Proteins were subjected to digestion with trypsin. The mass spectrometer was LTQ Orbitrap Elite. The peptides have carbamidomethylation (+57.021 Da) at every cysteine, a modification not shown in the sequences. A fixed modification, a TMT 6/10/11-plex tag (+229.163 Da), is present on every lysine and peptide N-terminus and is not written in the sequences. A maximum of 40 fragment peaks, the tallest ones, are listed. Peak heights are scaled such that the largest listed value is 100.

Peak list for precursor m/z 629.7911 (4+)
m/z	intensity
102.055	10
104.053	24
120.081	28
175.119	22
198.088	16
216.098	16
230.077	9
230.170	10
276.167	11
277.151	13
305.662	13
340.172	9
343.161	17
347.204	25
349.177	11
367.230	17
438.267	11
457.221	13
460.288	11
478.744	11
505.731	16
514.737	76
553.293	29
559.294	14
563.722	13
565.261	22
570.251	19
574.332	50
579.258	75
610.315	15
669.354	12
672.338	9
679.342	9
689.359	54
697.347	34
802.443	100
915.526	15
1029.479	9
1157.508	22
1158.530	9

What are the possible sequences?
HADGSFS(ph)DEMNTILDNLATR (probable)

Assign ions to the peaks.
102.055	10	immonium E
104.053	24	immonium M
120.081	28	immonium F
175.119	22	y1
198.088	16	int(NT-H2O)
216.098	16	int(NT)
230.077	9	int(DN)
230.170	10	cleaved tag
276.167	11	y2
277.151	13	b3²⁺
305.662	13	b4²⁺
340.172	9	b5-H2O²⁺
343.161	17	int(LDN)
347.204	25	y3
349.177	11	b5²⁺
367.230	17	b1
438.267	11	b2
457.221	13	b7-H3PO4²⁺
460.288	11	y4
478.744	11	?
505.731	16	?
514.737	76	b8-H3PO4²⁺
553.293	29	b3
559.294	14	?
563.722	13	b8²⁺
565.261	22	?
570.251	19	?
574.332	50	y5
579.258	75	b9-H3PO4²⁺
610.315	15	b4
669.354	12	a5
672.338	9	y6-NH3
679.342	9	b5-H2O
689.359	54	y6
697.347	34	b5
802.443	100	y7
915.526	15	y8
1029.479	9	?
1157.508	22	b9-H3PO4
1158.530	9	?

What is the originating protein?
Pro-glucagon (Gcg, P06883), residues 146 to 165.

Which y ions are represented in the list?
y1, y2, y3, y4, y5, y6, y7 and y8.

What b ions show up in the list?
b1, b2, b3, b4, b5 and b8.

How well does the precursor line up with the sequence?
m/z (calc) = 629.7886; error = +4.0 ppm.